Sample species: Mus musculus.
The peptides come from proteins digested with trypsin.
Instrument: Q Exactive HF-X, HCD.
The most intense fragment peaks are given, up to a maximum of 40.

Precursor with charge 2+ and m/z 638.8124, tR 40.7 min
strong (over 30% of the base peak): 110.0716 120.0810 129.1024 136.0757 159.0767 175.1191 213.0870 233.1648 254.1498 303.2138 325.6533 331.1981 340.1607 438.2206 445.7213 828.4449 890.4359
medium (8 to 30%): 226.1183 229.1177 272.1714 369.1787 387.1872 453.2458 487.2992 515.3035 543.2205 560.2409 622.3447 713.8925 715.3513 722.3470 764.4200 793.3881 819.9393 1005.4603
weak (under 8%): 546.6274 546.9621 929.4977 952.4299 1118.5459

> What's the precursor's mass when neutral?
M = (m/z − 1.00728) × 2 = 1275.610 Da.

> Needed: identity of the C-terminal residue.
Lysine, symbol K.

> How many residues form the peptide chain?
12 residues long.

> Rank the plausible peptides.
GTLDPANYNPSK (99%)

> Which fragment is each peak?
129.1024 → y1-H2O
136.0757 → Y immonium
159.0767 → b2
254.1498 → b3-H2O
331.1981 → y3
369.1787 → b4-H2O
387.1872 → b4
445.7213 → y8++
722.3470 → y6
793.3881 → y7
890.4359 → y8
1005.4603 → y9
1118.5459 → y10

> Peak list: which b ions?
b2 and b4.

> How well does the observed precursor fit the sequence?
Error +0.6 ppm vs. calculated m/z 638.8120.